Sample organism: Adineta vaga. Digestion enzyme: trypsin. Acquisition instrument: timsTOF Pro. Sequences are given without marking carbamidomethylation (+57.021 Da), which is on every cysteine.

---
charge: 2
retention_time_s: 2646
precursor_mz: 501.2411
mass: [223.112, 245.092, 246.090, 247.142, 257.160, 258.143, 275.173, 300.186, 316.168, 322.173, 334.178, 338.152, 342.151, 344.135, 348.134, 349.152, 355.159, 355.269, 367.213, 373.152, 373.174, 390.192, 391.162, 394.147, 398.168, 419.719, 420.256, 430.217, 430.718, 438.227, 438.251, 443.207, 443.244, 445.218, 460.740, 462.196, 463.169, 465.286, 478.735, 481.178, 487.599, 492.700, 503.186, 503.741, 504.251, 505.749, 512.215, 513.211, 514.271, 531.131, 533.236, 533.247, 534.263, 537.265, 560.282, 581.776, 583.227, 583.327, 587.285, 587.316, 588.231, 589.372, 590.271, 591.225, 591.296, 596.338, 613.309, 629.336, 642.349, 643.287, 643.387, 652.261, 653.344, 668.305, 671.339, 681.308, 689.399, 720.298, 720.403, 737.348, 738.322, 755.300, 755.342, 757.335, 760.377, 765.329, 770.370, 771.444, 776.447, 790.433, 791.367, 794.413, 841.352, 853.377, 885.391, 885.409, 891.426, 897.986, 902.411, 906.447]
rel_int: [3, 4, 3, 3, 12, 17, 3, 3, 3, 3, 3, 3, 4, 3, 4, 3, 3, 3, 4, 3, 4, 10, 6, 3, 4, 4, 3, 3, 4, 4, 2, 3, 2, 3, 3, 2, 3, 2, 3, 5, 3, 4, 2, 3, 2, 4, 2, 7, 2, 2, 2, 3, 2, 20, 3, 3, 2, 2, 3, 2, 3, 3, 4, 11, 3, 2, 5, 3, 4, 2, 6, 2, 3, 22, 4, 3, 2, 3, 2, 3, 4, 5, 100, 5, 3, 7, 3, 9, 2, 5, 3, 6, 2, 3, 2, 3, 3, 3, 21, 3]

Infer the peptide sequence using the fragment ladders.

The precursor at m/z 501.2411, charge 2+, has a neutral mass of 1000.468 Da.

y fragments, read from the C-terminus, starting with one water and one proton (19.018):
y2 275.173: +256.155 = a gap that may be K + Q (this step gives no order)
y3 390.192: +115.019 = D
y4 537.265: +147.073 = F
y5 668.305: +131.040 = M
y6 755.342: +87.037 = S
y7 902.411: +147.069 = F
Beyond the last y ion, up to the whole peptide (MH+): 99.06 = V

b ladder, read from the N-terminal end, beginning with a proton (1.007):
b2 247.142: +246.135 = a gap that may be F + V (this step gives no order)
b3 334.178: +87.036 = S

Partial sequence: VFSMFD[256.155 Da].

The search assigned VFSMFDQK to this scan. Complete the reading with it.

Gap 256.155 -> QK (256.154)
The whole peptide comes to 1000.469 Da, against 1000.468 measured.

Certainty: 99%
Ions assigned: 275.173 -> y2; 390.192 -> y3; 537.265 -> y4; 668.305 -> y5; 755.342 -> y6; 902.411 -> y7; 247.142 -> b2; 334.178 -> b3; 257.160 -> y2-18; 258.143 -> y2-17; 373.174 -> y3-17; 738.322 -> y6-17; 885.391 -> y7-17; 316.168 -> b3-18; 391.162 -> internal FDQ; 481.178 -> internal SMFD